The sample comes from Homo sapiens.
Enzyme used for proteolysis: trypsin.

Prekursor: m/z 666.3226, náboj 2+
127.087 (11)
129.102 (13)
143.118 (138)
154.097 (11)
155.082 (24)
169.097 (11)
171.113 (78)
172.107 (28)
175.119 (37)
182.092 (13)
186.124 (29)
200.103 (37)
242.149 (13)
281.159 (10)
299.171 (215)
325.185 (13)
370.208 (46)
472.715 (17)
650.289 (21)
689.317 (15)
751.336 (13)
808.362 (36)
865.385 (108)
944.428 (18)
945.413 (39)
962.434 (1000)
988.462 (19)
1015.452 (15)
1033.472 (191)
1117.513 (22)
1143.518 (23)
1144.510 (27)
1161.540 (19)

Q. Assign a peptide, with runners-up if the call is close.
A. GIQAPGGTSQMER
Match probability: 99%
Not ruled out: nothing close

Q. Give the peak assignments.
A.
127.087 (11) [internal-PG-CO]
129.102 (13) [?]
143.118 (138) [a2]
154.097 (11) [?]
155.082 (24) [internal-PG]
169.097 (11) [internal-AP]
171.113 (78) [b2]
172.107 (28) [internal-QA-CO]
175.119 (37) [y1]
182.092 (13) [?]
186.124 (29) [?]
200.103 (37) [internal-QA]
242.149 (13) [internal-IQ]
281.159 (10) [b3-H2O]
299.171 (215) [b3]
325.185 (13) [?]
370.208 (46) [b4]
472.715 (17) [y9-H2O++]
650.289 (21) [y5]
689.317 (15) [?]
751.336 (13) [y6]
808.362 (36) [y7]
865.385 (108) [y8]
944.428 (18) [y9-H2O]
945.413 (39) [y9-NH3]
962.434 (1000) [y9]
988.462 (19) [?]
1015.452 (15) [y10-H2O]
1033.472 (191) [y10]
1117.513 (22) [?]
1143.518 (23) [y11-H2O]
1144.510 (27) [y11-NH3]
1161.540 (19) [y11]